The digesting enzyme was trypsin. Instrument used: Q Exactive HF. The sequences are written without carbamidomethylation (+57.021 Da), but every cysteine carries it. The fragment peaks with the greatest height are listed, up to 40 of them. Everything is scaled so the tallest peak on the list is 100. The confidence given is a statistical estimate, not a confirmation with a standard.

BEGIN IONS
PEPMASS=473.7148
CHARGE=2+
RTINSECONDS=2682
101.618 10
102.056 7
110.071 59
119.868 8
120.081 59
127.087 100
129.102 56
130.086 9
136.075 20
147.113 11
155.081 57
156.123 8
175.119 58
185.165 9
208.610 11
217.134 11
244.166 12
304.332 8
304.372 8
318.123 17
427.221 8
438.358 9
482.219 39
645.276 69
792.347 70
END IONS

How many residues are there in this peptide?
Length: 7 residues.

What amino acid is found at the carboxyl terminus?
Arginine [R].

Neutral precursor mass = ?
Using (m/z − 1.00728) × 2, the mass is 945.415 Da.

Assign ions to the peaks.
F immonium: 120.081
a2: 127.087
Y immonium: 136.075
b2: 155.081
y1: 175.119
y2-NH3: 318.123
y3: 482.219
y4: 645.276
y5: 792.347

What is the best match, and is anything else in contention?
#1 GPFYFCR, very high

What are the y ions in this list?
y1, y3, y4 and y5.